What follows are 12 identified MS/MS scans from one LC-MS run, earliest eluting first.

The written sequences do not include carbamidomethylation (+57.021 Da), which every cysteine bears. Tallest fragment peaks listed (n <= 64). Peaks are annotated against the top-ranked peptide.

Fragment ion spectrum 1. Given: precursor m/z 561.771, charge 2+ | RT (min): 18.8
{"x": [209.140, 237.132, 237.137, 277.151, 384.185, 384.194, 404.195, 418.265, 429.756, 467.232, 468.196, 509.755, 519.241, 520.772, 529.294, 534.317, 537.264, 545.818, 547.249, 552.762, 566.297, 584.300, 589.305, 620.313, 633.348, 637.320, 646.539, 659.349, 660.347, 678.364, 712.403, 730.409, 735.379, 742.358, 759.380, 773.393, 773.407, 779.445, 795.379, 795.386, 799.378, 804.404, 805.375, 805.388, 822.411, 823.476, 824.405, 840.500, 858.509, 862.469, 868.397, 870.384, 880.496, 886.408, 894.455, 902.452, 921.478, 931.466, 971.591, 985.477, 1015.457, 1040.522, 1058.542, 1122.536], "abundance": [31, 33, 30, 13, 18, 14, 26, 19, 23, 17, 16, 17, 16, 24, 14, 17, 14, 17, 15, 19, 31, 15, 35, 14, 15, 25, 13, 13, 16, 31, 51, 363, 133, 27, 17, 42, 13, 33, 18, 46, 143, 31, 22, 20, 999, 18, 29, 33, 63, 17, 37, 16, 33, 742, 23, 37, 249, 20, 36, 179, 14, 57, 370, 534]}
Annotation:
742.36 → y6
799.38 → y7
886.41 → y8
985.48 → y9
237.13 → b2
468.20 → y3-NH3
735.38 → y7-CH4SO
822.41 → y8-CH4SO
868.40 → y8-H2O
921.48 → y9-CH4SO
620.31 → b7-H2O
209.14 → a2
552.76 → prec-H2O++
1122.54 → prec
Peptide call: HVSGGSLYM[+15.9949]R [fairly high]
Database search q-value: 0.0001; Measured neutral mass: 1121.527 Da; Order not shown by the fragments: G5-R10

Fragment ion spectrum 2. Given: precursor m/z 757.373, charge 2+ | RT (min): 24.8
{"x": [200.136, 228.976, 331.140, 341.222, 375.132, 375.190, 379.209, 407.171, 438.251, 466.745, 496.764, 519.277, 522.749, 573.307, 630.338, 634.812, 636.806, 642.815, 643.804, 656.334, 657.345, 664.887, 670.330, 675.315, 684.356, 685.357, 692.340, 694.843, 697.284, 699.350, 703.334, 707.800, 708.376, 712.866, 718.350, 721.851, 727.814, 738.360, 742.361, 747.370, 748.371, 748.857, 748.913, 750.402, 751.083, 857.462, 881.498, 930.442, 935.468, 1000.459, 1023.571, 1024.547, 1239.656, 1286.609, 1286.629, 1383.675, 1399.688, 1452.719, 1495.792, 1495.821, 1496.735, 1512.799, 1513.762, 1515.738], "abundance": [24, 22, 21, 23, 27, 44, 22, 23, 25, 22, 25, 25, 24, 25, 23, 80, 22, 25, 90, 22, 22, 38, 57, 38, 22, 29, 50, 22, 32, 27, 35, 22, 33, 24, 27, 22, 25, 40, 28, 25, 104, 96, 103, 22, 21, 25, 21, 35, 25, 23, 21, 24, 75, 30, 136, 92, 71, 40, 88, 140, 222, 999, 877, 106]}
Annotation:
930.44 → y8
522.75 → y9++
1286.61 → y11
643.80 → y11++
1399.69 → y12
341.22 → b3
634.81 → y11-H2O++
675.32 → b12-H2O++
200.14 → a2
748.37 → prec-H2O++
748.86 → prec-NH3++
Peptide call: NIIENAMNSKDHK [fairly high]
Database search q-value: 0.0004; Measured neutral mass: 1512.731 Da; Order not shown by the fragments: A6-K13

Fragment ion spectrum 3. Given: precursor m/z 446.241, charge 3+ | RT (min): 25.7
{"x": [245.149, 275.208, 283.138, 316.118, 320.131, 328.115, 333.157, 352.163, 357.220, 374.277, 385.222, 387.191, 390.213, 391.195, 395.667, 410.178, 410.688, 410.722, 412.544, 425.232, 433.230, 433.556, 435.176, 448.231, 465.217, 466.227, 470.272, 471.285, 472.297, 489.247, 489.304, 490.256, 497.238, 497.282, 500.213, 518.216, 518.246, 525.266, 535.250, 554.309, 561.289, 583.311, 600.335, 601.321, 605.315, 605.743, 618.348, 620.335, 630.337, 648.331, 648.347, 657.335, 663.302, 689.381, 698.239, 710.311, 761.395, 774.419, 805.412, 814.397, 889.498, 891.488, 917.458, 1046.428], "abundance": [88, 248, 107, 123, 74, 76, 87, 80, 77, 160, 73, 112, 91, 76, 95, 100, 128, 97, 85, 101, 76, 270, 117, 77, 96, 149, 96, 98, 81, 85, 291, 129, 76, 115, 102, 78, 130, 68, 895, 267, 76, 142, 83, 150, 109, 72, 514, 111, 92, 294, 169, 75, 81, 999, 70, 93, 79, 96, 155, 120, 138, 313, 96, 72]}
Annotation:
275.21 → y2
374.28 → y3
489.30 → y4
618.35 → y5
689.38 → y6
889.50 → y8
535.25 → b5
648.33 → b6
471.29 → y4-H2O
600.34 → y5-H2O
601.32 → y5-NH3
283.14 → b3-H2O
518.22 → b5-NH3
620.34 → a6
Peptide call: KDGFSLAEDVKK [high]
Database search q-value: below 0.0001; Organism: Chryseobacterium nematophagum; Measured neutral mass: 1335.701 Da; Order not shown by the fragments: K1-F4

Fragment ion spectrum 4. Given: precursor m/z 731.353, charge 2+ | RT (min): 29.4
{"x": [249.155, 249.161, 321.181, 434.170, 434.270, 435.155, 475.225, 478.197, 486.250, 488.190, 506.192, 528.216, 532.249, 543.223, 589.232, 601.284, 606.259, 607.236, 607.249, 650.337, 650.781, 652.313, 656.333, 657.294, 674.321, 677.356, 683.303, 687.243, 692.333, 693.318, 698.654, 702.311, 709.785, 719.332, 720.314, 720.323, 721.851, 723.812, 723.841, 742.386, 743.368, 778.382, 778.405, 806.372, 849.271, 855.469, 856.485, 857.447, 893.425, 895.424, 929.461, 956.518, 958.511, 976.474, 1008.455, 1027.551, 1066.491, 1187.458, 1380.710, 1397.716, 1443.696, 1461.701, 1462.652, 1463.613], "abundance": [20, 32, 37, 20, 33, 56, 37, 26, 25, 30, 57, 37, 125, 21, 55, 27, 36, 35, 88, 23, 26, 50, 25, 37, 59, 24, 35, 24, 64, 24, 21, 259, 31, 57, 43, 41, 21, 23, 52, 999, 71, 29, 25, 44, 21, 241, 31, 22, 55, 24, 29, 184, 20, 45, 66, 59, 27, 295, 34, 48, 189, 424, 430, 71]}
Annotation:
743.37 → y7
652.31 → y12++
434.17 → b4
606.26 → b6
719.33 → b7
929.46 → b9
488.19 → b5-NH3
589.23 → b6-NH3
702.31 → b7-NH3
1461.70 → prec
Peptide call: TGQM[+15.9949]ATIPIGDEGR [fairly high]
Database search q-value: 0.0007; Measured neutral mass: 1460.691 Da; Order not shown by the fragments: T1-G2, Q3-M4, A5-T6, P8-I9, G10-R14

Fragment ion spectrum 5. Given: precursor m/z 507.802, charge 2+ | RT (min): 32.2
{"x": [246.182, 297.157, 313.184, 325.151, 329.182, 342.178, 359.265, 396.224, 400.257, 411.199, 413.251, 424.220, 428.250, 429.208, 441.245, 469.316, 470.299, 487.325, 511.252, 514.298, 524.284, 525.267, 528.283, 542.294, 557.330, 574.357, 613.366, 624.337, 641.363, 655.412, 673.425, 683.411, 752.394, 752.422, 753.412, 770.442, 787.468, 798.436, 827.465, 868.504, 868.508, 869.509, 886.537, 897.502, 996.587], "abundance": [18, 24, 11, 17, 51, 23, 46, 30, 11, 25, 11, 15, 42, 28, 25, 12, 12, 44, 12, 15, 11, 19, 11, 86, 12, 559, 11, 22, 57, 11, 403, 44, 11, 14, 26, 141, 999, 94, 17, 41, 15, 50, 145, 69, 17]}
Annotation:
246.18 → y2
359.27 → y3
487.33 → y4
574.36 → y5
673.43 → y6
787.47 → y7
886.54 → y8
342.18 → b4
441.25 → b5
528.28 → b6
469.32 → y4-H2O
470.30 → y4-NH3
557.33 → y5-NH3
655.41 → y6-H2O
770.44 → y7-NH3
869.51 → y8-NH3
325.15 → b4-NH3
424.22 → b5-NH3
511.25 → b6-NH3
752.39 → b8-NH3
413.25 → a5
329.18 → internal SQL
428.25 → internal VSQL
429.21 → internal NVSQ
Peptide call: GAVNVSQLVK [high]
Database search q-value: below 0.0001; Measured neutral mass: 1013.589 Da; Order not shown by the fragments: G1-A2, V9-K10

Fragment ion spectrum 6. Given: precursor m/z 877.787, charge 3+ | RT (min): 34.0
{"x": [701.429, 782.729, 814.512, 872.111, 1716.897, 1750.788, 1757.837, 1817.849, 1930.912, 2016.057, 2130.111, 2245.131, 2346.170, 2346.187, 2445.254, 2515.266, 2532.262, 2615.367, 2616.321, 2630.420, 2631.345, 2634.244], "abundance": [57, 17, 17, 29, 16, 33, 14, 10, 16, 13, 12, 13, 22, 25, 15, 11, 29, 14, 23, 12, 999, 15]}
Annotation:
701.43 → y7
814.51 → y8
2016.06 → y19
2130.11 → y20
2245.13 → y21
2346.17 → y22
782.73 → y22+++
2445.25 → y23
2532.26 → y24
1817.85 → b17
1930.91 → b18
2515.27 → y24-NH3
872.11 → prec-NH3+++
2631.35 → prec
Peptide call: VSVTDNDGKVTEYSANHIIIATGAR [fairly high]
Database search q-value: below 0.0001; Organism: Chryseobacterium nematophagum; Measured neutral mass: 2630.339 Da; Order not shown by the fragments: D7-H17, I19-R25

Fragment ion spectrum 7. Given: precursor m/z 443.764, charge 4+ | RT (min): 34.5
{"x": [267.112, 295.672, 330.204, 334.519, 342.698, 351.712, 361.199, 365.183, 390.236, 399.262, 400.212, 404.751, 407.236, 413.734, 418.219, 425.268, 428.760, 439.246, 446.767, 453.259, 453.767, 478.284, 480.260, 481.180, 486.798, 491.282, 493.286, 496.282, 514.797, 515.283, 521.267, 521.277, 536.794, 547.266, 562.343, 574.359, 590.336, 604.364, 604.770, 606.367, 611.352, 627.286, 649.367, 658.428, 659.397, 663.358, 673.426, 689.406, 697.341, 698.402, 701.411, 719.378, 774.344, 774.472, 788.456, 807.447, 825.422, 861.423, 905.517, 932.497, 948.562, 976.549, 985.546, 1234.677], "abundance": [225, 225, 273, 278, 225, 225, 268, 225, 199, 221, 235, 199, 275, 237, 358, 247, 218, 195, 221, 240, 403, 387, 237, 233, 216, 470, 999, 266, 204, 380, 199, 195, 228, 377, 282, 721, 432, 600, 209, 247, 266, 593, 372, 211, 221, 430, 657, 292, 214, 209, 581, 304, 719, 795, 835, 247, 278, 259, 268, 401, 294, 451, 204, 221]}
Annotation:
390.24 → y3
491.28 → y4
604.36 → y5
774.47 → y7
905.52 → y8
453.26 → y8++
976.55 → y9
480.26 → y9-NH3++
Peptide call: ITKPVSGIAMGLITDKK [fairly high]
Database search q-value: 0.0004; Organism: Chryseobacterium nematophagum; Measured neutral mass: 1771.027 Da; Order not shown by the fragments: I1-I8, G11-L12, D15-K17

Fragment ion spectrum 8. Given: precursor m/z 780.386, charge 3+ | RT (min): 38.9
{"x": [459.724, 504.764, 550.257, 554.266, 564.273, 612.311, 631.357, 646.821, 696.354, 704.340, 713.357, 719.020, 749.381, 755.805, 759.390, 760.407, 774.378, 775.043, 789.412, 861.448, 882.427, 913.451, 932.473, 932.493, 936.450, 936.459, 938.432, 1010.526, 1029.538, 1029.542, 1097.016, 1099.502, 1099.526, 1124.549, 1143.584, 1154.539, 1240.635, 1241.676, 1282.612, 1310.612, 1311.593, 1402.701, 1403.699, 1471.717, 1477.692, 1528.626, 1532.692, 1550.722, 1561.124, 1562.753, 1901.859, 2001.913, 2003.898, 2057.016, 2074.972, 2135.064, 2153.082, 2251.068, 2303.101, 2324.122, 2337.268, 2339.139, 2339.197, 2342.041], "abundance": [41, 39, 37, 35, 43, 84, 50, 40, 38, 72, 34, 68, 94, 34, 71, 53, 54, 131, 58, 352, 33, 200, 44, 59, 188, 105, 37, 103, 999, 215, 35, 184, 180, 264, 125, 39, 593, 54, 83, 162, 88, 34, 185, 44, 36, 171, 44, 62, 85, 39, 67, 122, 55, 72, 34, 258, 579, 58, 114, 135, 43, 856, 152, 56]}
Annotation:
631.36 → y5
760.41 → y6
861.45 → y7
932.49 → y8
1029.54 → y9
1143.58 → y10
1240.64 → y11
1403.70 → y12
1550.72 → y13
2153.08 → y18
789.41 → b7
936.45 → b8
1099.50 → b9
550.26 → b9++
1310.61 → b11
704.34 → b12++
1097.02 → b19++
612.31 → y11-NH3++
1532.69 → y13-H2O
2135.06 → y18-H2O
2251.07 → y19-NH3
459.72 → b8-H2O++
1282.61 → a11
774.38 → prec-H2O+++
2339.14 → prec
Peptide call: ADPTKYIM[+15.9949]YPNPATETVHFK [high]
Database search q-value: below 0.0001; Organism: Chryseobacterium nematophagum; Measured neutral mass: 2338.136 Da; Order not shown by the fragments: A1-D2, P3-I7, T16-F19

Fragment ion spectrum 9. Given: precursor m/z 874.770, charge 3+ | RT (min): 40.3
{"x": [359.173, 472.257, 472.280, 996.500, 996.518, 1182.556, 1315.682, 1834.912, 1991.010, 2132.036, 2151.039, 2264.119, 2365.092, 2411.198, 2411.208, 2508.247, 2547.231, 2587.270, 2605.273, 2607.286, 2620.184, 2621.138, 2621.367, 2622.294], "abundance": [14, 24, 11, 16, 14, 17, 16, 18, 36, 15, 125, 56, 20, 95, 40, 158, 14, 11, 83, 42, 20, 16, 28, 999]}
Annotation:
472.28 → y4
1315.68 → y12
1834.91 → y16
1991.01 → y18
2264.12 → y20
2411.20 → y21
2508.25 → y22
359.17 → b3
472.26 → b4
2151.04 → b19
2622.29 → prec
Peptide call: NPFICGVDEFKTQDKLNGSPDLK [fairly high]
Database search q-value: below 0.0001; Measured neutral mass: 2621.288 Da; Order not shown by the fragments: G6-V7, D8-K11, T12-S19, P20-K23

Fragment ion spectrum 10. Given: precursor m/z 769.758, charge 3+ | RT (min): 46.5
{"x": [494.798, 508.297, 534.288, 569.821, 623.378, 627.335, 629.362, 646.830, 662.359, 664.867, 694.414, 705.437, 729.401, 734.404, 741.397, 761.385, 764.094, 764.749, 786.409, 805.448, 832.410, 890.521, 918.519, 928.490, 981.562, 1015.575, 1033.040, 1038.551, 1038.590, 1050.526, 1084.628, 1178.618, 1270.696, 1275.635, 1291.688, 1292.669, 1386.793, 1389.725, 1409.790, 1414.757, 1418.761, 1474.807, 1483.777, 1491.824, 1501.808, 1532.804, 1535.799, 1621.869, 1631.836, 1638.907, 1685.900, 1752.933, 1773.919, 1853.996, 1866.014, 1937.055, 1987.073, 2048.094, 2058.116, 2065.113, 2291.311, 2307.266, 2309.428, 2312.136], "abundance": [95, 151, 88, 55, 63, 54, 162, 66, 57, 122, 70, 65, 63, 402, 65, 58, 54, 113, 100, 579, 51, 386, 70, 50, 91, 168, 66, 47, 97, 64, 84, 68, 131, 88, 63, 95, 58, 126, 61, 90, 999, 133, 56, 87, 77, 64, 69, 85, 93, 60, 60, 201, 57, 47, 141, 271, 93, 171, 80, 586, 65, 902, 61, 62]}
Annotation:
534.29 → y5
734.40 → y7
805.45 → y8
918.52 → y9
1015.58 → y10
508.30 → y10++
629.36 → y12++
1491.82 → y14
1638.91 → y15
1752.93 → y16
1866.01 → y17
1937.06 → y18
2065.11 → y19
1033.04 → y19++
1050.53 → b9
1178.62 → b10
1292.67 → b11
646.83 → b11++
1389.73 → b12
1773.92 → b16
1474.81 → y14-NH3
1621.87 → y15-NH3
2048.09 → y19-NH3
1275.64 → b11-NH3
Peptide call: LEQALNFAYKNPIASITASQK [high]
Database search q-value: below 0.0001; Measured neutral mass: 2306.252 Da; Order not shown by the fragments: L1-E2, A8-Y9, S15-I16, T17-K21
Probable second peptide in the scan: VKVQHIANPPADGSSIAYTLVK, 3+, precursor 770.09. Ions: y5 623.38, y6 694.41, b6 705.44, b8 890.52, y9 981.56, y10 1038.59, b10 1084.63, b12 1270.70, y14 1418.76, y15 1532.80, b17 1685.90

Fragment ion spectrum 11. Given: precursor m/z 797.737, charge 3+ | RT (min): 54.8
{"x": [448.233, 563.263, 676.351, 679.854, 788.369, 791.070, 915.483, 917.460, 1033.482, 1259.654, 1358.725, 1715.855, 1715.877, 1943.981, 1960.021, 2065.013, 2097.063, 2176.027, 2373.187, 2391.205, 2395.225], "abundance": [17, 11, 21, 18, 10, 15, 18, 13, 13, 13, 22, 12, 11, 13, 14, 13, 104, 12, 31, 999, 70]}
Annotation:
448.23 → y3
563.26 → y4
676.35 → y5
1033.48 → y8
1960.02 → y16
2097.06 → y17
788.37 → b6
1259.65 → b10
1358.73 → b11
679.85 → b11++
1715.86 → b14
1943.98 → b16
2391.21 → prec
Peptide call: FFHENLTIEKVDEILDLCR [fairly high]
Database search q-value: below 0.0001; Measured neutral mass: 2390.189 Da; Order not shown by the fragments: E4-L6, T7-K10, D12-I14, L17-R19

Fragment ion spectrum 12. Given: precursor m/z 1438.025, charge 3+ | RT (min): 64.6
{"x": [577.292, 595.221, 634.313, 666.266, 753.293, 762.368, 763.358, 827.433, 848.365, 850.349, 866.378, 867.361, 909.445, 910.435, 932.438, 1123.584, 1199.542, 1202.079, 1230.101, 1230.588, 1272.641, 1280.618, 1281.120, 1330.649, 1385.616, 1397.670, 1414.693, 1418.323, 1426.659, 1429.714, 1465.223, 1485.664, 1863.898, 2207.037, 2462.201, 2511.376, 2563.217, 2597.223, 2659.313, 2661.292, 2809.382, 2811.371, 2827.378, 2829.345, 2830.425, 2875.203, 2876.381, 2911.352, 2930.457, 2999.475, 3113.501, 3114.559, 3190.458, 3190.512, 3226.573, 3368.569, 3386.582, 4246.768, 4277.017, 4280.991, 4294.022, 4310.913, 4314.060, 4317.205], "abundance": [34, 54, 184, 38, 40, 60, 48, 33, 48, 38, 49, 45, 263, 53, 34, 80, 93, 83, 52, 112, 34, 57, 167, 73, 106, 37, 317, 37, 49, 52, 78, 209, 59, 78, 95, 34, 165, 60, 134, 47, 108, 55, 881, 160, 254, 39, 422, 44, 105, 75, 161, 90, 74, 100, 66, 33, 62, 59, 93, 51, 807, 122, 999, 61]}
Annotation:
577.29 → y5
634.31 → y6
762.37 → y7
909.45 → y8
1123.58 → y10
1863.90 → y16
932.44 → y16++
1230.10 → y22++
1280.62 → y23++
2659.31 → y24
2827.38 → y26
2999.48 → y28
3113.50 → y29
3226.57 → y30
595.22 → b5
666.27 → b6
753.29 → b7
866.38 → b8
1199.54 → b11
1485.66 → b14
2811.37 → b27
2809.38 → y26-H2O
848.37 → b8-H2O
3386.58 → b32-NH3
1281.12 → y23++ 13C
Peptide call: MDFSNASLGYLNATPAVTGPVDLNFTNTNYTIFQGTNNTK [fairly high]
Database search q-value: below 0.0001; Measured neutral mass: 4311.053 Da; Order not shown by the fragments: M1-N5, G9-Y10, A13-T14, P15-A16, G19-N24, F25-N27, T28-Y30, T31-I32, T36-K40

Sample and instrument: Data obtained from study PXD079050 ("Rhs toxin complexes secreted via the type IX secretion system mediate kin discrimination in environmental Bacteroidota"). Organism: Chryseobacterium nematophagum. Recorded for this sample: material: culture supernatant (secreted proteins); genotype: wild type; time: overnight culture; extract: TCA precipitation. Digestion of the proteins employed trypsin. Instrument | timsTOF HT.